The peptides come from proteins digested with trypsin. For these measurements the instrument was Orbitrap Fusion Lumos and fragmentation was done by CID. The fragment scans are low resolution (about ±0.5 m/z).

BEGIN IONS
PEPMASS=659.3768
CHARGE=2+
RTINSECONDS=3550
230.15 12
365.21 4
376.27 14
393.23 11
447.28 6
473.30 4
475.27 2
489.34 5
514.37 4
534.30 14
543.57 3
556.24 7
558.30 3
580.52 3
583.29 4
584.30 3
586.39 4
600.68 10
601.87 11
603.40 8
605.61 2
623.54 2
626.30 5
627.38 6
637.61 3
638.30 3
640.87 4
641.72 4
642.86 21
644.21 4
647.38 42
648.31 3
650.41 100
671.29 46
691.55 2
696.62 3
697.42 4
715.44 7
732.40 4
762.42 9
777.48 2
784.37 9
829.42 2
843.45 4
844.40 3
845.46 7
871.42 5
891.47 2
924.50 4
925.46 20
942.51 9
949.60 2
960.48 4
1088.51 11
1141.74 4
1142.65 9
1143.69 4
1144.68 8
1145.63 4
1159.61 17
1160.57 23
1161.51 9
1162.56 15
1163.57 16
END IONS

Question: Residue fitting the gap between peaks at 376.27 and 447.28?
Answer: The residue matching the gap of 71.01 is alanine (A), residue mass 71.04.

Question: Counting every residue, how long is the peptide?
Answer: The peptide has 7 residues.

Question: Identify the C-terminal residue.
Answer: K = lysine.

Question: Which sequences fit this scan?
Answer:
* [+229.1629]-YYDISAK[+229.1629] (almost certain)

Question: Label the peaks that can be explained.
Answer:
365.21  a1
376.27  y1
393.23  b1
447.28  y2
534.30  y3
556.24  b2
647.38  y4
648.31  y4 isotope
650.41  prec-H2O^2
671.29  b3
762.42  y5
784.37  b4
843.45  a5
871.42  b5
924.50  b6-H2O
925.46  y6
942.51  b6

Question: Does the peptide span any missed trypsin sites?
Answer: Zero.